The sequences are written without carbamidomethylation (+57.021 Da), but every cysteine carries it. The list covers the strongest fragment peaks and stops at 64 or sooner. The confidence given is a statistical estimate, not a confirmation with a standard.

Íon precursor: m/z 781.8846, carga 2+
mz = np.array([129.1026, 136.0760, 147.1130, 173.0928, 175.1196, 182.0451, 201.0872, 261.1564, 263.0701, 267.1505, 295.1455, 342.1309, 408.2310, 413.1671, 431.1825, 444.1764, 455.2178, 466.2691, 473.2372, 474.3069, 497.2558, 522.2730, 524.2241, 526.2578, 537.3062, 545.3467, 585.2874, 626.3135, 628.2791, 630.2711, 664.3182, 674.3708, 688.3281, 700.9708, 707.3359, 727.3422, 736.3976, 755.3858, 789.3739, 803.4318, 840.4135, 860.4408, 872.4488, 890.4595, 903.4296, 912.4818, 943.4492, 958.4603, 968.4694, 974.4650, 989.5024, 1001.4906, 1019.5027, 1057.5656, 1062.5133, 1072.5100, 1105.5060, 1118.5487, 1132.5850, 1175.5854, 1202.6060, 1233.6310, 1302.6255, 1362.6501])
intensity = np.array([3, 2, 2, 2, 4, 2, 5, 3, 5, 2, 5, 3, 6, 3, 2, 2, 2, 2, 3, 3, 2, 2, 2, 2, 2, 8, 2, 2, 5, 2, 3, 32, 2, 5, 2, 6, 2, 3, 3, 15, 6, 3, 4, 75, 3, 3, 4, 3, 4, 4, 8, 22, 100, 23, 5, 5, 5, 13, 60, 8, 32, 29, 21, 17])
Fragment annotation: a2+ 173.0928, y1+ 175.1196, b2+ 201.0872, b4-H2O+ 413.1671, b4+ 431.1825, y4+ 474.3069, b5-H2O+ 526.2578, y5+ 545.3467, y6+ 674.3708, y7+ 803.4318, y8-H2O+ 872.4488, y8+ 890.4595, y9-H2O+ 1001.4906, y9+ 1019.5027, y10+ 1132.5850, y11+ 1233.6310, y12+ 1362.6501
Candidate sequences:
* AEETLESEEASLVR - 99%
Modifications: none
Formula: C64H107N17O28
Monoisotopic mass: 1561.7471 Da
Explained intensity: 62%
Cleavages seen: 10 of 13
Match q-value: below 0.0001
Protein: Phosphoglycerate mutase family protein (BN1205_018260, A0A125YNC5)
Protein positions: 225-238
Protein's organism: Toxoplasma gondii
Precursor neutral mass: 1561.755 Da

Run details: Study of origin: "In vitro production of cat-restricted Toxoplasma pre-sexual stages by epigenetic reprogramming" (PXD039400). Species listed for the study: Homo sapiens and Toxoplasma gondii RH. Enzymatic digestion was performed using trypsin. Which instrument? Q Exactive HF.